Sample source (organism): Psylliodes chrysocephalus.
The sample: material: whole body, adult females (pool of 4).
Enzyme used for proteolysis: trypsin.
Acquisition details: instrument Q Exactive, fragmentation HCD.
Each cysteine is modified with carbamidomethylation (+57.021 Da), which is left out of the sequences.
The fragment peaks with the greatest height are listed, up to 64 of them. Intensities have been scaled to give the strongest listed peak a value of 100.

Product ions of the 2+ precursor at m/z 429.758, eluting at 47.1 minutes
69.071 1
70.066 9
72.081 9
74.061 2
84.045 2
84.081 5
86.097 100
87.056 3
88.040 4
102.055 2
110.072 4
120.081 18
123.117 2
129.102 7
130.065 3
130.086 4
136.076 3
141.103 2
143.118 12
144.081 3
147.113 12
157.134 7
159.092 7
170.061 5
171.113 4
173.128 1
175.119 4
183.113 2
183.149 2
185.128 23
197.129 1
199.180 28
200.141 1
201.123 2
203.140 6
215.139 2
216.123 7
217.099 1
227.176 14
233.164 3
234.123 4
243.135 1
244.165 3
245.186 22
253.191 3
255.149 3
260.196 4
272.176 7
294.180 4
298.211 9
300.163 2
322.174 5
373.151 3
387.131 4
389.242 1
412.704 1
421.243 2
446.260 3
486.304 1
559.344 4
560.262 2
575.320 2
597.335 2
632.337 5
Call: WIIGEIK
Conf.: 0.99
Molecular formula: C42H67N9O10
Calculated mass: 857.5011 Da
Share of listed intensity explained: 38%
Bonds covered: 5 of 6
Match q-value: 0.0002
Protein's organism: Psylliodes chrysocephalus
Observed mass: 857.501 Da
Order taken from the database: W1-I2
Identified fragments:
mz,ion
84.045,E-H2O immonium
84.081,K-NH3 immonium
86.097,L/I immonium
102.055,E immonium
129.102,y1-H2O
130.086,y1-NH3
147.113,y1
159.092,W immonium
260.196,y2
272.176,a2
389.242,y3
421.243,precursor-NH3²⁺
446.260,y4
559.344,y5